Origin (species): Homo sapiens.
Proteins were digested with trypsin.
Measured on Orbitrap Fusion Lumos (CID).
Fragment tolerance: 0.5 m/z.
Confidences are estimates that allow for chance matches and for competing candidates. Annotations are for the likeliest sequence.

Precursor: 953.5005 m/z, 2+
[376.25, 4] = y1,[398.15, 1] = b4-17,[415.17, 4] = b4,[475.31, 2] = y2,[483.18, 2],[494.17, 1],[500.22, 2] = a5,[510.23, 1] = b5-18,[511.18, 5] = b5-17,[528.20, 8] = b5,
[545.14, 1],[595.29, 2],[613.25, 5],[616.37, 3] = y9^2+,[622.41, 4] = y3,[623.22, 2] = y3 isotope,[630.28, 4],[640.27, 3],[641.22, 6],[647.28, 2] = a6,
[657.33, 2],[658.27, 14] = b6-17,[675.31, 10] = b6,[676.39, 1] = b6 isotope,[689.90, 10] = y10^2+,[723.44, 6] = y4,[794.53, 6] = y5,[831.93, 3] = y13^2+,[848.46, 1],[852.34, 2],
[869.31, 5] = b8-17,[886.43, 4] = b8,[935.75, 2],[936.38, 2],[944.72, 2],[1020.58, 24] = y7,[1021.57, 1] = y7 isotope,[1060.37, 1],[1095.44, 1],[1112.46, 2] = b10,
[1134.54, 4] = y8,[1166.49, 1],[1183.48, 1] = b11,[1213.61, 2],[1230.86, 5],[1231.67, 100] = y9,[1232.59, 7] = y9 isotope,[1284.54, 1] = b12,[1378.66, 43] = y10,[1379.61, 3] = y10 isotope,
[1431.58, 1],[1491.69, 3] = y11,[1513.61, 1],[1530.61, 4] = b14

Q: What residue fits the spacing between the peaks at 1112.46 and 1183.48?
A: Here the gap is 71.02, a match for alanine (A) with its residue mass of 71.04.

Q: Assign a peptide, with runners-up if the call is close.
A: NEGNIFPNPEATFVK(+229.16)
Estimated probability: 99%
Competing matches: none found

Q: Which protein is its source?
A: FACT complex subunit SPT16 (SUPT16H, Q9Y5B9), residues 582 to 596.

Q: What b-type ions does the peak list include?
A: b4, b5, b6, b8, b10, b11, b12 and b14.

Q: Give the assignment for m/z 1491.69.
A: m/z 1491.69 is y11: the last 11 residues (IFPNPEATFVK), charge 1+.